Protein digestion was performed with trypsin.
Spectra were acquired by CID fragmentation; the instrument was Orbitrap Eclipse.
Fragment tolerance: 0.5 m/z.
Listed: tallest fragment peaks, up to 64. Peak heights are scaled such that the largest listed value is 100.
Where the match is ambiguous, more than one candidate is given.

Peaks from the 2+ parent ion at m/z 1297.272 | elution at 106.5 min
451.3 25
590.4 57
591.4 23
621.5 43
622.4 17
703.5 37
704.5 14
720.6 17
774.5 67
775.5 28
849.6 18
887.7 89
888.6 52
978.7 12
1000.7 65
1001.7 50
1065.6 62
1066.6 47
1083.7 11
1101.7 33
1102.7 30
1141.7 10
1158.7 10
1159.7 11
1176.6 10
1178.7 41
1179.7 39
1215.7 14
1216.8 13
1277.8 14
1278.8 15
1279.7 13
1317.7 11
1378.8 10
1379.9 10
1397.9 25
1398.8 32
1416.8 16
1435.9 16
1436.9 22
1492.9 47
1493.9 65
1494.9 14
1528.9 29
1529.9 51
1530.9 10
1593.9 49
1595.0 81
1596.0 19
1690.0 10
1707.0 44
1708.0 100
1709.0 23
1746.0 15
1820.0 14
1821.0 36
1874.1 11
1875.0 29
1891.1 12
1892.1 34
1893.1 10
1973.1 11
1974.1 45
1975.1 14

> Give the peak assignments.
451.3 (y(1) +K[TMTpro]); 621.5 (y(3) +GL); 720.6 (y(4) +V); 849.6 (y(5) +E); 978.7 (y(6) +E); 1065.6 (y(7) +S); 1178.7 (y(8) +I); 1277.8 (y(9) +V); 1378.8 (y(10) +T); 1435.9 (y(11) +G); 1492.9 (y(12) +G); 1593.9 (y(13) +T); 1707.0 (y(14) +L); 1820.0 (y(15) +I); 1891.1 (y(16) +A); 590.4 (b(3) +[TMTpro]-LGD); 703.5 (b(4) +I); 774.5 (b(5) +A); 887.7 (b(6) +I); 1000.7 (b(7) +L); 1101.7 (b(8) +T); 1158.7 (b(9) +G); 1215.7 (b(10) +G); 1528.9 (b(13) +TVI); 1874.1 (b(16) +SEE); 1973.1 (b(17) +V); 1690.0 (y(14)-NH3); 1083.7 (b(8)-H2O); 1141.7 (b(9)-NH3); 1397.9 (b(12)-H2O); 591.4 (b(3) iso1); 622.4 (y(3) iso1); 704.5 (b(4) iso1); 775.5 (b(5) iso1); 888.6 (b(6) iso1); 1001.7 (b(7) iso1); 1066.6 (y(7) iso1); 1216.8 (b(10) iso1); 1379.9 (y(10) iso1)

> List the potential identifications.
[TMTpro]-LGDIAILTGGTVISEEVGLK[TMTpro]
Conf.: 0.99

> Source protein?
Chaperonin GroEL (groL, A0ABY3WTB7), residues 287 to 306 (not unique: other genes encoding it, 1).

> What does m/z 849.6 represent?
m/z 849.6 is y(5): the last 5 residues (EVGLK), charge 1+.

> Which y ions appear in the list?
y1, y3, y4, y5, y6, y7, y8, y9, y10, y11, y12, y13, y14, y15 and y16.

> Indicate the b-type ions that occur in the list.
b3, b4, b5, b6, b7, b8, b9, b10, b13, b16 and b17.